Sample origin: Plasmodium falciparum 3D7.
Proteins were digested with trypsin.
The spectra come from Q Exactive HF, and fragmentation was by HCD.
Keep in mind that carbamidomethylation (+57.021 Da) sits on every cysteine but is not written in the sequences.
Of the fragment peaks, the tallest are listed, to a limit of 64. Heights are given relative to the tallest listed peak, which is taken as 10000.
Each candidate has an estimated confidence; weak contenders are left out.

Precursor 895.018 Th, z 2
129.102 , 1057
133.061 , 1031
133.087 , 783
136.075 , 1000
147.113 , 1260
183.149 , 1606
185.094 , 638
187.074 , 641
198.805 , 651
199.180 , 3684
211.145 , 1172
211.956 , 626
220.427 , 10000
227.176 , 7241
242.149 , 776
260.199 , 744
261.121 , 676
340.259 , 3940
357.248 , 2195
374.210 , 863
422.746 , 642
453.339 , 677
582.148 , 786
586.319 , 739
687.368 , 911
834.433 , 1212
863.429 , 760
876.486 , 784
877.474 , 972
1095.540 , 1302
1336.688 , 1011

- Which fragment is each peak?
  y1 147.113
y2 260.199
y3 357.248
y5 586.319
y6 687.368
y7 834.433
y9 1095.540
y11 1336.688
b2 227.176
b3 340.259
b4 453.339
y1-H2O 129.102
a2 199.180
internal PI-CO 183.149
internal PI 211.145
internal LQ 242.149

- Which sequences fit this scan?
  IILLLQNFFTNDPIK
Confidence in the match: almost certain

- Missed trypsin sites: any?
  None present.

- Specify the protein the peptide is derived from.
  THO complex subunit 2, putative (PF3D7_1249800, Q8I4T6), residues 531 to 545.

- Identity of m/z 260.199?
  The peak at m/z 260.199 is the ion y2, which here means the last 2 residues (IK), charge 1+.